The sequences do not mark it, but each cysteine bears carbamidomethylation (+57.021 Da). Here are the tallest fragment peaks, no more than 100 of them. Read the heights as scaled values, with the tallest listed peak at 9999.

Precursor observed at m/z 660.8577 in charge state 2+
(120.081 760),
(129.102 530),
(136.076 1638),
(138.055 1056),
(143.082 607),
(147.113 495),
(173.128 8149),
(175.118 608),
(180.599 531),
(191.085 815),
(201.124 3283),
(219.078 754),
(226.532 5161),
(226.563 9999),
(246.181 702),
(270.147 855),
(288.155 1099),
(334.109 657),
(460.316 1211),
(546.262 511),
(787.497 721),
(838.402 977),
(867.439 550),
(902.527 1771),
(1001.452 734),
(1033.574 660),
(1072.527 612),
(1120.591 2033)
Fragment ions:
* 147.11 = y1 +K
* 246.18 = y2 +V
* 460.32 = y4 +TL
* 787.50 = y7 +VID
* 902.53 = y8 +D
* 1033.57 = y9 +M
* 1120.59 = y10 +S
* 201.12 = b2 +SL
* 288.16 = b3 +S
* 129.10 = y1-18
* 270.15 = b3-18
* 173.13 = a2
* 191.09 = int SM-28
* 219.08 = int SM
* 334.11 = int SMD
Match: SLSMDVIDTLVK
Probability correct: 99%
Other candidates: -
Mods: none; Cleavages seen: 7 of 11; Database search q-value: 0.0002; Stretches of unproven order: S1-L2, V6-D8, T9-L10

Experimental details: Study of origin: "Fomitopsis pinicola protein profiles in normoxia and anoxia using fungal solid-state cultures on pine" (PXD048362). Material from Fomitopsis pinicola was analysed. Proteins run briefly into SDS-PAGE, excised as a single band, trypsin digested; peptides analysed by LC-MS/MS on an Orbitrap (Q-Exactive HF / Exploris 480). Digestion of the proteins employed trypsin. The experiment used Orbitrap Exploris 480 as its mass spectrometer.